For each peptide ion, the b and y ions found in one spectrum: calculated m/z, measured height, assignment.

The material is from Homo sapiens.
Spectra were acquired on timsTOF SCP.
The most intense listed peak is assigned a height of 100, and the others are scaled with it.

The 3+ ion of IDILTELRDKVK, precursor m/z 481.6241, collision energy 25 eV
<peaks>
229.118: 74 (b2)
246.181: 54 (y2)
494.793: 100 (y8²⁺)
551.335: 48 (y9²⁺)
607.877: 53 (y10²⁺)
665.390: 57 (y11²⁺)
685.377: 23 (b6)
758.488: 8 (y6)
887.531: 33 (y7)
988.579: 37 (y8)
1101.663: 28 (y9)
</peaks>

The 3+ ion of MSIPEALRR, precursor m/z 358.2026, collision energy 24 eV
<peaks>
258.174: 57 (y4²⁺)
331.220: 46 (y2)
371.222: 100 (y6²⁺)
427.764: 75 (y7²⁺)
471.280: 63 (y8²⁺)
515.341: 38 (y4)
644.384: 53 (y5)
741.437: 62 (y6)
</peaks>

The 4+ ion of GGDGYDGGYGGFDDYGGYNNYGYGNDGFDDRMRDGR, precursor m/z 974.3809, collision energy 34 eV
<peaks>
287.099: 65 (b4)
450.162: 76 (b5)
453.222: 100 (y7²⁺)
565.189: 38 (b6)
622.210: 47 (b7)
679.232: 32 (b8)
790.410: 24 (y6)
842.295: 60 (b9)
865.869: 65 (y15²⁺)
947.400: 79 (y16²⁺)
956.338: 19 (b11)
1004.422: 38 (y17²⁺)
</peaks>

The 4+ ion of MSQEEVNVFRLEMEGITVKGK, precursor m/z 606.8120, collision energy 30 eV
<peaks>
266.676: 100 (y5²⁺)
332.229: 72 (y3)
351.729: 60 (y7²⁺)
431.298: 51 (y4)
476.181: 46 (b4)
532.345: 55 (y5)
605.224: 60 (b5)
645.429: 54 (y6)
680.884: 98 (y12²⁺)
702.451: 58 (y7)
704.292: 78 (b6)
831.493: 24 (y8)
860.974: 64 (y15²⁺)
910.509: 88 (y16²⁺)
962.534: 11 (y9)
1039.551: 26 (y18²⁺)
</peaks>

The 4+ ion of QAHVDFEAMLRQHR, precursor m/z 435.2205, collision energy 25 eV
<peaks>
312.178: 53 (y2)
337.162: 6 (b3)
355.214: 37 (y5²⁺)
420.735: 84 (y6²⁺)
440.236: 39 (y3)
456.253: 100 (y7²⁺)
515.227: 38 (b9²⁺)
520.775: 78 (y8²⁺)
594.309: 42 (y9²⁺)
596.338: 7 (y4)
651.822: 34 (y10²⁺)
701.356: 60 (y11²⁺)
827.368: 32 (b7)
</peaks>

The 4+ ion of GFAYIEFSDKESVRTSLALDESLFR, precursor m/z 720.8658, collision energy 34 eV
<peaks>
261.655: 66 (y4²⁺)
276.134: 86 (b3)
322.187: 28 (y2)
326.177: 64 (y5²⁺)
435.271: 84 (y3)
439.198: 82 (b4)
440.232: 49 (y7²⁺)
522.303: 97 (y4)
651.346: 100 (y5)
681.324: 61 (b6)
704.383: 43 (y12²⁺)
737.348: 54 (b13²⁺)
766.373: 51 (y6)
828.393: 38 (b7)
879.457: 74 (y7)
950.494: 54 (y8)
1001.499: 44 (b18²⁺)
1027.032: 71 (y18²⁺)
1063.578: 87 (y9)
1100.566: 48 (y19²⁺)
1115.555: 53 (b20²⁺)
1150.610: 33 (y10)
1473.690: 10 (b13)
</peaks>

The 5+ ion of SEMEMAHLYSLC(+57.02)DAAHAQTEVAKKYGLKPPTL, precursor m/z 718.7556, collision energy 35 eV
<peaks>
217.082: 40 (b2)
330.202: 39 (y3)
348.122: 48 (b3)
427.255: 100 (y4)
477.165: 33 (b4)
508.811: 33 (y9²⁺)
555.350: 29 (y5)
572.858: 45 (y10²⁺)
668.434: 22 (y6)
722.432: 59 (y13²⁺)
725.456: 38 (y7)
872.504: 24 (y16²⁺)
888.519: 22 (y8)
929.386: 18 (b8)
941.033: 33 (y17²⁺)
1016.614: 37 (y9)
1144.709: 25 (y10)
1179.481: 13 (b10)
</peaks>

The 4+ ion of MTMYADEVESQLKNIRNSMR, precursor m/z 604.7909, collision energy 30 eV
<peaks>
233.095: 47 (b2)
332.171: 56 (y5²⁺)
364.136: 33 (b3)
393.191: 47 (y3)
509.782: 61 (y8²⁺)
566.324: 69 (y9²⁺)
598.236: 68 (b5)
630.354: 77 (y10²⁺)
673.870: 68 (y11²⁺)
738.391: 59 (y12²⁺)
787.925: 30 (y13²⁺)
842.306: 38 (b7)
852.446: 100 (y14²⁺)
909.960: 42 (y15²⁺)
945.479: 47 (y16²⁺)
1018.557: 33 (y8)
1027.010: 46 (y17²⁺)
1092.530: 21 (y18²⁺)
</peaks>

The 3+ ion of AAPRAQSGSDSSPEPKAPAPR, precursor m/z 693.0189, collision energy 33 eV
<peaks>
396.235: 23 (b4)
440.262: 55 (y4)
481.775: 27 (y9²⁺)
511.299: 63 (y5)
514.741: 63 (b11²⁺)
525.291: 64 (y10²⁺)
639.394: 37 (y6)
736.446: 57 (y7)
867.924: 100 (b18²⁺)
962.542: 45 (y9)
</peaks>

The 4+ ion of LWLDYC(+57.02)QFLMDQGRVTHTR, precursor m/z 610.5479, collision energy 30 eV
<peaks>
300.171: 69 (b2)
477.765: 48 (y8²⁺)
514.273: 43 (y4)
528.282: 64 (b4)
535.279: 75 (y9²⁺)
600.799: 60 (y10²⁺)
657.341: 52 (y11²⁺)
691.345: 36 (b5)
730.875: 100 (y12²⁺)
794.904: 44 (y13²⁺)
851.376: 25 (b6)
</peaks>